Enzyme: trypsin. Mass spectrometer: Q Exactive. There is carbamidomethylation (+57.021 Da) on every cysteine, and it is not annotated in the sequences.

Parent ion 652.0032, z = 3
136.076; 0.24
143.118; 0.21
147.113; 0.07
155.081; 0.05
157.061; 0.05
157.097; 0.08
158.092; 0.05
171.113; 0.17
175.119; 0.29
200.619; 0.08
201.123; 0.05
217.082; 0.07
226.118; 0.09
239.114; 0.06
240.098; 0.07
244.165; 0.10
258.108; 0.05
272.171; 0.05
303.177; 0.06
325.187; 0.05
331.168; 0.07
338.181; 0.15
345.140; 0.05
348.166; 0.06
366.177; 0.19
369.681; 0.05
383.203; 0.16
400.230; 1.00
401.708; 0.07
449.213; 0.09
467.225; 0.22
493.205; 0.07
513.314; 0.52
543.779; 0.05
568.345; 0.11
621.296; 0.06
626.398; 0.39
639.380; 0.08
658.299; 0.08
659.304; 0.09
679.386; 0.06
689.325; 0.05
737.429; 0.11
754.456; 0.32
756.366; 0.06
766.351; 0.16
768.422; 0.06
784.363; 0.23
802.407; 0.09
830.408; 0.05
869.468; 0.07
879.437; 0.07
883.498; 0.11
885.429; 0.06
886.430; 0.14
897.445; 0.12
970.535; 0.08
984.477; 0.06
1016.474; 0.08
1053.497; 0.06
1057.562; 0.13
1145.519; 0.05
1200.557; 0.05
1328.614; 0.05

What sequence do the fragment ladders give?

Given a precursor m/z of 652.0032 and a charge of 3+, the neutral mass equals 1952.988 Da.

The y ions, taken from the C-terminus, build up from water plus a proton (19.018):
y1 175.119: +156.101 = R
y2 303.177: +128.058 = Q
y3 400.230: +97.053 = P
y4 513.314: +113.084 = L/I
y5 626.398: +113.084 = L/I
y6 754.456: +128.058 = Q
y7 883.498: +129.042 = E
y8 970.535: +87.037 = S
y9 1057.562: +87.027 = S
From the last y ion up to MH+: 896.43 = a stretch that the mass alone does not identify

b-ion ladder, read starting at the N-terminus, from a single proton (1.007):
b ion 366.177: +365.170 = a stretch that the mass alone does not identify
b ion 467.225: +101.048 = T
b ion 621.296: +154.071 = a mass that would fit G + P
b ion 784.363: +163.067 = Y
b ion 897.445: +113.082 = L/I
b ion 984.477: +87.032 = S
b ion 1200.557: +216.080 = a mass that would fit D + T, or E + S
b ion 1328.614: +128.057 = Q

Together the steps give <365.170>T<154.071>YLSSEQLLPQR, with each open stretch written as its mass. Leu and Ile weigh the same, so both are written L.

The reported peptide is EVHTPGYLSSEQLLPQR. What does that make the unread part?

EVH accounts for the 365.170 gap (calc. 365.170).
PG accounts for the 154.071 gap (calc. 154.074).
Total: 1952.996 Da calculated, 1952.988 Da from the precursor.

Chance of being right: 0.99
Marked peaks: 175.12 [y1], 303.18 [y2], 400.23 [y3], 200.62 [y3++], 513.31 [y4], 626.40 [y5], 754.46 [y6], 883.50 [y7], 970.54 [y8], 1057.56 [y9], 366.18 [b3], 467.23 [b4], 621.30 [b6], 784.36 [b7], 897.45 [b8], 984.48 [b9], 1200.56 [b11], 1328.61 [b12], 158.09 [y1-NH3], 383.20 [y3-NH3], 737.43 [y6-NH3], 348.17 [b3-H2O], 449.21 [b4-H2O], 766.35 [b7-H2O], 879.44 [b8-H2O], 1053.50 [b10-H2O], 201.12 [a2], 338.18 [a3], 756.37 [a7], 155.08 [PG internal], 217.08 [SE internal], 226.12 [PQ internal], 239.11 [HT internal], 240.10 [EQ-H2O internal], 258.11 [EQ internal], 345.14 [SEQ internal], 136.08 [Y immonium]
Further peaks fit a co-eluting peptide: VAPEEHPVLLTEAPLNPK/3 at m/z 652.03, with 147.11 [y1], 171.11 [b2], 244.17 [y2], 568.35 [y5], 639.38 [y6], 768.42 [y7], 869.47 [y8]